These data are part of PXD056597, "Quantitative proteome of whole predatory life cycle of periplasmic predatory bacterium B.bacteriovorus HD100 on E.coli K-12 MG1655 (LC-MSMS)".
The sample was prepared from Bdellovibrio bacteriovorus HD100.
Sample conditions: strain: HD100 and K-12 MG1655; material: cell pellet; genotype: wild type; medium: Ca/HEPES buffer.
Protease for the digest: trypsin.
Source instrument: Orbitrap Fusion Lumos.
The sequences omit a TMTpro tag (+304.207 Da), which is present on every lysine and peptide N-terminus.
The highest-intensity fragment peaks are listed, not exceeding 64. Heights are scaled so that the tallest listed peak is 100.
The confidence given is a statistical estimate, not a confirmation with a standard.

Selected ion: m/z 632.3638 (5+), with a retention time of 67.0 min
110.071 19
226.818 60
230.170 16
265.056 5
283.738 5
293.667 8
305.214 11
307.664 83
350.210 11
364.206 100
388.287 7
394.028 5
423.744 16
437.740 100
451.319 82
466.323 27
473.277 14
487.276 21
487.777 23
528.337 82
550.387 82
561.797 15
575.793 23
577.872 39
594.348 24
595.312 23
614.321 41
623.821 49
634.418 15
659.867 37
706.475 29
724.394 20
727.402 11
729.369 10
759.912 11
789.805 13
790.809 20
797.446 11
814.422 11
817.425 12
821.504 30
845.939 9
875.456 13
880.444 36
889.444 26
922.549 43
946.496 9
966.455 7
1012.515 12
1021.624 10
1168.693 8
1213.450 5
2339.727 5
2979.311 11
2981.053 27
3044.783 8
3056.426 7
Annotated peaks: 305.214 [whole tag], 451.319 [y1], 528.337 [y4 2+], 577.872 [y5 2+], 594.348 [b5 2+], 634.418 [y6 2+], 659.867 [b6 2+], 724.394 [b7 2+], 759.912 [b8 2+], 817.425 [b9 2+], 845.939 [b10 2+], 880.444 [b11-H2O 2+], 889.444 [b11 2+]
Leading candidate: EKYTGMEADGSLLVGDKK
Est. probability: 0.99
Calculated monoisotopic mass: 3156.7847 Da | Protein match: Biotin--synthetase (birA, Q6MJL2) | Residues: 228-245 | Precursor neutral mass: 3156.783 Da | Stretches of unproven order: E1-G5, G15-K17